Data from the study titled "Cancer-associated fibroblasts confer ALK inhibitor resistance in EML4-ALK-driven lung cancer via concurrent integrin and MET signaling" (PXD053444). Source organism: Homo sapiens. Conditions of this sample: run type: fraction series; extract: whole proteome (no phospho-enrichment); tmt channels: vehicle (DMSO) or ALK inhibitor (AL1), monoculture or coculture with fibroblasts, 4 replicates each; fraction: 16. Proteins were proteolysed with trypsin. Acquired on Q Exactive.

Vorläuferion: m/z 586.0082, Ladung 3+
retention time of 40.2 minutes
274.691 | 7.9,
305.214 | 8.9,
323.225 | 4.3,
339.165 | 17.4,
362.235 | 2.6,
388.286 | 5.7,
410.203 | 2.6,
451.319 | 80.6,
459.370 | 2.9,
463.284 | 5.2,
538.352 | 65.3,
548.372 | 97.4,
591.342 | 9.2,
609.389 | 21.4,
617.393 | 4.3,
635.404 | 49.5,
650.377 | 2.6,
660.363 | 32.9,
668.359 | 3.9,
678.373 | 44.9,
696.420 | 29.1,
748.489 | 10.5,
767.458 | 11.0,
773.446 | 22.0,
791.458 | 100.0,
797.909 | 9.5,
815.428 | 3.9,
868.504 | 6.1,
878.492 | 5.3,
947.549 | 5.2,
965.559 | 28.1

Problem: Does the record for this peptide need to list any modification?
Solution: Yes. Mods: a TMTpro tag on the N-terminus and a TMTpro tag on K12.

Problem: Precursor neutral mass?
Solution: 1755.003 Da, obtained as 3 × (m/z − 1.00728).

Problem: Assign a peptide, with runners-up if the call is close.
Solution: [TMTpro]-GTQSLPTASASK[TMTpro]
How sure: very high

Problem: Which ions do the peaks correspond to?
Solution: 305.21 [cleaved tag] | 362.24 [b1] | 451.32 [y1] | 463.28 [b2] | 538.35 [y2] | 591.34 [b3] | 609.39 [y3] | 650.38 [a4] | 660.36 [b4-H2O] | 678.37 [b4] | 696.42 [y4] | 767.46 [y5] | 773.45 [b5-H2O] | 791.46 [b5] | 868.50 [y6] | 947.55 [y7-H2O] | 965.56 [y7]

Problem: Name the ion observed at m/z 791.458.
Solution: That's b5 at m/z 791.458, in other words the first 5 residues (GTQSL), charge 1+.

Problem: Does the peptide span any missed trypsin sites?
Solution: No, none.